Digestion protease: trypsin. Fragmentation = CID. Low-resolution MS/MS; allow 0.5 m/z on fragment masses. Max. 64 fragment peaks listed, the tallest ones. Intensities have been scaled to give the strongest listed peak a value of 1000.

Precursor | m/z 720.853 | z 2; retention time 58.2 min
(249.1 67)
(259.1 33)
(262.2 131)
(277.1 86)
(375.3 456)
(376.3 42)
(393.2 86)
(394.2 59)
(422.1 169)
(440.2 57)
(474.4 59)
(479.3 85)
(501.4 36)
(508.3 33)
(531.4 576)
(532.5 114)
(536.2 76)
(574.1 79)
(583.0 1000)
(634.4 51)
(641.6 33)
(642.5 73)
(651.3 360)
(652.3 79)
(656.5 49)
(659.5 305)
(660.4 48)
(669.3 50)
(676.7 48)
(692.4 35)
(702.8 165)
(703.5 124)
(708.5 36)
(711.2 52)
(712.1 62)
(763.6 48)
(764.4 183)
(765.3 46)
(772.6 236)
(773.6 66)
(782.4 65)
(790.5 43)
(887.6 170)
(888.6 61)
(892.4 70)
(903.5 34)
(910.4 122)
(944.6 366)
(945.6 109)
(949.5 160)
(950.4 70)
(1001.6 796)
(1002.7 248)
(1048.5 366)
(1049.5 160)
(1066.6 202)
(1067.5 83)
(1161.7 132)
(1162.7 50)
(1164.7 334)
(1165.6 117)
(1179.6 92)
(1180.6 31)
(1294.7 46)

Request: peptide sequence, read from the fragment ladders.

The neutral mass of the precursor (m/z 720.853, 2+) is 1439.691 Da.

Here is the y series, read from the C-terminus and starting from water plus a proton (19.018):
y2 262.2: +243.2 = a gap (could be D + K/Q, or E + N, or G + W, or R + S, in either order)
y3 375.3: +113.1 = L/I
y4 474.4: +99.1 = V
y5 531.4: +57.0 = G
y6 659.5: +128.1 = K/Q
y7 772.6: +113.1 = L/I
y8 887.6: +115.0 = D
y9 944.6: +57.0 = G
y10 1001.6: +57.0 = G
y11 1164.7: +163.1 = Y
From the final y ion to the full peptide (MH+): 276.0 = a gap (could be E + F, or E + M(+15.99), or L/I + Y, in either order)

Reading from the N-terminal end, the b series starts at a proton (1.007):
b2 277.1: +276.1 = a gap (could be E + F, or E + M(+15.99), or L/I + Y, in either order)
b3 440.2: +163.1 = Y
b? 669.3: +229.1 = a gap (could be D + N, or K/Q + T, in either order)
b? 782.4: +113.1 = L/I
b? 910.4: +128.0 = K/Q
b? 1066.6: +156.2 = a gap (could be R, or G + V, in either order)
b? 1179.6: +113.0 = L/I
Subtract the last b ion from the whole peptide (MH+, less water): 243.1 = a gap (could be D + K/Q, or E + N, or G + W, or R + S, in either order)

These singly charged ions give only part of the sequence: [276.1]YGGDL(K/Q)GVL[243.2]. Leu and Ile weigh the same, so both are written L.

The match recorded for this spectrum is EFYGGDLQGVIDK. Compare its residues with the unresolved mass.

276.1 = EF (calculated 276.111)
243.2 = DK (calculated 243.122)
Total: 1439.693 Da calculated, 1439.691 Da from the precursor.

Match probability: 99%
Interpreted peaks:
| m/z | ion |
|---|---|
| 262.2 | y2 |
| 375.3 | y3 |
| 474.4 | y4 |
| 531.4 | y5 |
| 659.5 | y6 |
| 772.6 | y7 |
| 887.6 | y8 |
| 944.6 | y9 |
| 1001.6 | y10 |
| 501.4 | y10++ |
| 1164.7 | y11 |
| 583.0 | y11++ |
| 656.5 | y12++ |
| 277.1 | b2 |
| 440.2 | b3 |
| 669.3 | b6 |
| 782.4 | b7 |
| 910.4 | b8 |
| 1066.6 | b10 |
| 1179.6 | b11 |
| 642.5 | y6-NH3 |
| 259.1 | b2-H2O |
| 422.1 | b3-H2O |
| 479.3 | b4-H2O |
| 536.2 | b5-H2O |
| 651.3 | b6-H2O |
| 764.4 | b7-H2O |
| 892.4 | b8-H2O |
| 949.5 | b9-H2O |
| 1048.5 | b10-H2O |
| 1161.7 | b11-H2O |
| 249.1 | a2 |
| 712.1 | p-H2O++ |
| 376.3 | y3 isotope |
| 532.5 | y5 isotope |
| 660.4 | y6 isotope |
| 765.3 | b7-H2O isotope |
| 773.6 | y7 isotope |
| 888.6 | y8 isotope |
| 945.6 | y9 isotope |
| 1002.7 | y10 isotope |
| 1067.5 | b10 isotope |
| 1165.6 | y11 isotope |
| 1180.6 | b11 isotope |